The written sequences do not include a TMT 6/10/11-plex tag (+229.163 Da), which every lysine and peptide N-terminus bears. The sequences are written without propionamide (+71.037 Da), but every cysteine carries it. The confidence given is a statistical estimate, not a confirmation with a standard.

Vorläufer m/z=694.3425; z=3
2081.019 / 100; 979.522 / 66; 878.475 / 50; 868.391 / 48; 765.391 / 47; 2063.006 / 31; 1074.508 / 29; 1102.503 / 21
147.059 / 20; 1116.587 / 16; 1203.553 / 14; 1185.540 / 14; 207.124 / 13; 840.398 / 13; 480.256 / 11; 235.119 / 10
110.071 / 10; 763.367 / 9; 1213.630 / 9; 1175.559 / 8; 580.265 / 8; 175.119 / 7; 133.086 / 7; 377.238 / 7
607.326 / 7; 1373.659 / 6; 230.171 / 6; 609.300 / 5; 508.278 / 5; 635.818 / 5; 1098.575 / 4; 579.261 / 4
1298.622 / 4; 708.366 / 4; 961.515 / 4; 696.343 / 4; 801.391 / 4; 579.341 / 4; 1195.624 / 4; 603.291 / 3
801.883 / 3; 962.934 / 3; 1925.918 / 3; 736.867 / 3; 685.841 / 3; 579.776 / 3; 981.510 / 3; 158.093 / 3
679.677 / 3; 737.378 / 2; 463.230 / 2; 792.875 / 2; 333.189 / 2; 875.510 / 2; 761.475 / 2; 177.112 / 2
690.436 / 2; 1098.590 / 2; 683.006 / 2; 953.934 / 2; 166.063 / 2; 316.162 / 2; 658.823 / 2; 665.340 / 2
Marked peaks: precursor = 2081.02, y9 = 979.52, y8 = 878.48, b5 = 868.39, y7 = 765.39, a7 = 1074.51, b7 = 1102.50, y10 = 1116.59, b8 = 1203.55, b8-H2O = 1185.54, internal-PH-CO = 207.12, a5 = 840.40, y4 = 480.26, internal-PH = 235.12, H immonium = 110.07, y11 = 1213.63, a8 = 1175.56, y1 = 175.12, b1 = 377.24, y11++ = 607.33, b10 = 1373.66, whole tag = 230.17, y5 = 609.30, b2 = 508.28, y10-H2O = 1098.58, b9-H2O = 1298.62, y6 = 708.37, y9-H2O = 961.52, b12++ = 801.39, y11-H2O = 1195.62, b11++ = 736.87, y1-NH3 = 158.09, y4-NH3 = 463.23, y3 = 333.19, y3-NH3 = 316.16, b9++ = 658.82
Best candidate: FMADCPHTIGVEFGTR (0.99)
Mods: only the fixed ones | Chemical formula: C89[13C]4H142N23[15N]O26S2 | Precursor error: -0.8 ppm | Bond coverage: 12 of 15 | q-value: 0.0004 | Organism: Mus musculus | Observed mass: 2080.006 Da | Order not fixed by the main ion series: A3-C5, G14-T15

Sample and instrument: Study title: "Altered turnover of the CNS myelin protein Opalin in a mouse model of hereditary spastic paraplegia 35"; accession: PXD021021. The sample was obtained from Mus musculus. The study asks how loss of fatty acid 2-hydroxylase (FA2H), the cause of spastic paraplegia 35, changes the protein make-up of central nervous system myelin. Brain myelin from wild-type and FA2H knockout mice aged 6, 13 and 17 months was compared by TMT-labelled quantitative proteomics. The sample: material: brain myelin; mixed conditions: wild type and FA2H knockout at 6, 13 and 17 months. The protein sample was treated with trypsin for digestion. The experiment used LTQ Orbitrap Velos as its mass spectrometer. Fragment peaks have been charge-reduced to 1+ wherever their charge could be determined.